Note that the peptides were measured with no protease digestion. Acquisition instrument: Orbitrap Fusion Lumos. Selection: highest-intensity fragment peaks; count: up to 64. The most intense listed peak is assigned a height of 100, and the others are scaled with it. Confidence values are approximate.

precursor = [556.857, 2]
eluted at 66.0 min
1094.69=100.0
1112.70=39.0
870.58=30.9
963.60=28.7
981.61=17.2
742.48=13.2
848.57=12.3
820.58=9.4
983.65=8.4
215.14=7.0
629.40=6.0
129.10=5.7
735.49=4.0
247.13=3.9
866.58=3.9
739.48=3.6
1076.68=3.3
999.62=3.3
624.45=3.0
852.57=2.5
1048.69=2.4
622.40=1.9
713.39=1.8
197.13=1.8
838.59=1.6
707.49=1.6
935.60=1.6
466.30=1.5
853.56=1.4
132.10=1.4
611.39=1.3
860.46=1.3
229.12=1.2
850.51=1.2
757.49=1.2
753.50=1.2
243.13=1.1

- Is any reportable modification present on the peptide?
  No, none to report.

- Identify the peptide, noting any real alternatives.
  EIKLRLLDL
Probability correct: 0.99

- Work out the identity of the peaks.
  132.10 → y1
215.14 → a2
229.12 → y2-H2O
243.13 → b2
247.13 → y2
466.30 → b4-H2O
611.39 → y5-H2O
622.40 → b5-H2O
629.40 → y5
735.49 → b6-H2O
742.48 → y6
753.50 → b6
838.59 → a7
848.57 → b7-H2O
852.57 → y7-H2O
853.56 → y7-NH3
866.58 → b7
870.58 → y7
963.60 → b8-H2O
981.61 → b8
983.65 → y8
1112.70 → precursor